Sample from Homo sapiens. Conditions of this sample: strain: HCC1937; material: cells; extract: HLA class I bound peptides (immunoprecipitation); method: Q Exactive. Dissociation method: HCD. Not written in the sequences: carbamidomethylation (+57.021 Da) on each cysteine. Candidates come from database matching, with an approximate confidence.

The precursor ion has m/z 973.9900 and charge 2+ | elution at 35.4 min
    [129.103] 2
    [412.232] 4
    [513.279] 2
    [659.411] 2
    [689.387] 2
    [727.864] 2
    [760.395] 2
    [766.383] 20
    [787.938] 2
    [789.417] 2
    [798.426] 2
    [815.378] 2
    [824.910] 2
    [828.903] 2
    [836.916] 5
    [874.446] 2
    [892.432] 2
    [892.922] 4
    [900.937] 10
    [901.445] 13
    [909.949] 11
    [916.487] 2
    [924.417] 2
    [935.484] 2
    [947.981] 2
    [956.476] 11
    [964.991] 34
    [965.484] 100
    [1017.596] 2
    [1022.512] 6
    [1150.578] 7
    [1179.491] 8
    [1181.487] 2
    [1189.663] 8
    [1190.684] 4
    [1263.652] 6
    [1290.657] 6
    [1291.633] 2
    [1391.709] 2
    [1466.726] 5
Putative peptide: QAVEQQIQSHRETHQK
Conf.: 0.90
Could also be: none in contention
Mods: none; Molecular formula: C80H131N29O28; Calculated monoisotopic mass: 1945.9718 Da; Precursor error: -3.3 ppm; Intensity explained: 70%; Protein: Kinesin-1 heavy chain (KIF5B, P33176); Protein positions: 699-714; Stretches of unproven order: R11-E12
Assigned peaks:
m/z 965.484: parent-NH3^2
m/z 964.991: parent-H2O^2
m/z 901.445: y15-NH3^2
m/z 909.949: y15^2
m/z 900.937: b15^2
m/z 1150.578: y9
m/z 1263.652: y10
m/z 1022.512: y8
m/z 836.916: b14^2
m/z 412.232: y3
m/z 892.432: b15-NH3^2
m/z 129.103: y1-H2O
m/z 874.446: y14^2
m/z 798.426: y6
m/z 513.279: y4
m/z 1391.709: y11
m/z 935.484: y7
m/z 760.395: y12^2
m/z 824.910: y13^2